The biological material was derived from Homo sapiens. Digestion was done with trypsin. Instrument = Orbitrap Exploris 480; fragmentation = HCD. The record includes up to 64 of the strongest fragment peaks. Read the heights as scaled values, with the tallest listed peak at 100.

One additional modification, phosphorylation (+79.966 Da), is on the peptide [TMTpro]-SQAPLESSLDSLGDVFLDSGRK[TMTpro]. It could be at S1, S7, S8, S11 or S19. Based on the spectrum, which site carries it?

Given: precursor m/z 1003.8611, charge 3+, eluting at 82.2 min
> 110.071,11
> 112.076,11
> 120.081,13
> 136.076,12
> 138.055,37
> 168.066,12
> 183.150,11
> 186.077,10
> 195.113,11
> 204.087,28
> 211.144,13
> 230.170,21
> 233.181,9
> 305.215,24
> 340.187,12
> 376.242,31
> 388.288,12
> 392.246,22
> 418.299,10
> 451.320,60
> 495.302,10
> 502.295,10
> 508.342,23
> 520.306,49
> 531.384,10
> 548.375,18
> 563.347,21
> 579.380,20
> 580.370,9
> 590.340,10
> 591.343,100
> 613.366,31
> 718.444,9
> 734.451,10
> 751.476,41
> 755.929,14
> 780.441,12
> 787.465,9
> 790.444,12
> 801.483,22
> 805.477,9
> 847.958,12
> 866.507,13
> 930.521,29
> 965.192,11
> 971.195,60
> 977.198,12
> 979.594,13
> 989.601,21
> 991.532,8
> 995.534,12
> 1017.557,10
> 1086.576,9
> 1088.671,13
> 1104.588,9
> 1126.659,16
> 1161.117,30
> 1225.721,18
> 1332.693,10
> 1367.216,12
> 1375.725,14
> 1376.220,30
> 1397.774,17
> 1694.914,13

The site of modification is S11; the peptide is [TMTpro]-SQAPLESSLDS[Phospho]LGDVFLDSGRK[TMTpro]. b8+ at 1104.588 and b10+ at 1332.693 can be matched with the modification on S11, but not with it on S8. Ion evidence (b7+ at 1017.557, b8+ at 1104.588 and b10+ at 1332.693) fits S11, not S7. For y4++ at 376.242, y8++ at 613.366 and y4+ at 751.476, S11 gives a match and placement on S19 gives none.

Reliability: high, 90%
Peak labels:
| m/z | ion |
|---|---|
| 120.081 | imm. F |
| 183.150 | int PL-CO |
| 211.144 | int PL |
| 305.215 | whole tag |
| 340.187 | int PLE |
| 376.242 | y4++ |
| 392.246 | b1+ |
| 451.320 | y1+ |
| 502.295 | b2-H2O+ |
| 520.306 | b2+ |
| 563.347 | a3+ |
| 591.343 | b3+ |
| 613.366 | y8++ |
| 734.451 | y4-NH3+ |
| 751.476 | y4+ |
| 755.929 | y11++ |
| 790.444 | y12-H3PO4++ |
| 801.483 | b5+ |
| 847.958 | y13-H3PO4++ |
| 866.507 | y5+ |
| 930.521 | b6+ |
| 971.195 | p-H3PO4+++ |
| 979.594 | y6+ |
| 991.532 | y16-H3PO4++ |
| 1017.557 | b7+ |
| 1086.576 | b8-H2O+ |
| 1104.588 | b8+ |
| 1126.659 | y7+ |
| 1161.117 | y19-H3PO4++ |
| 1225.721 | y8+ |
| 1332.693 | b10+ |
| 1397.774 | y10+ |
| 1694.914 | y13-H3PO4+ |